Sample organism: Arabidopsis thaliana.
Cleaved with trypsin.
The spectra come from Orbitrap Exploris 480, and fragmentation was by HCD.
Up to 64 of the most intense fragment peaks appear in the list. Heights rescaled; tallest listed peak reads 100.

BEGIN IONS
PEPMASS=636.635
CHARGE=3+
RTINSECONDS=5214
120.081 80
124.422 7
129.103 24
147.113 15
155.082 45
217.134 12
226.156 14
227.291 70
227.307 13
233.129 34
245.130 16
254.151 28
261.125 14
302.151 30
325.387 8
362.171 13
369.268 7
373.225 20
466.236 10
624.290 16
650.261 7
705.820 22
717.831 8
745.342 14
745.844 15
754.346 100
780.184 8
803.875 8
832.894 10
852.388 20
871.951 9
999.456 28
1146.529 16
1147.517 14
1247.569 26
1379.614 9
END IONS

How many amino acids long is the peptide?
16 residues in total.

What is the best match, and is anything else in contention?
#1 FPGVPYTFFSQRQGC(mmts)K | confident, 99%

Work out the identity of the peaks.
147.113 (y1) | 852.388 (y7) | 999.456 (y8) | 1146.529 (y9) | 1247.569 (y10) | 624.290 (y10^2) | 705.820 (y11^2) | 754.346 (y12^2) | 803.875 (y13^2) | 245.130 (b2) | 302.151 (b3) | 129.103 (y1-H2O) | 745.342 (y12-H2O^2) | 217.134 (a2) | 155.082 (PG internal) | 233.129 (PY-CO internal) | 254.151 (PGV internal) | 261.125 (PY internal) | 362.171 (PYT internal) | 120.081 (F immonium) | 745.844 (y12-H2O^2 M+1)

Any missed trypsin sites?
Count: 1. Location: after R12.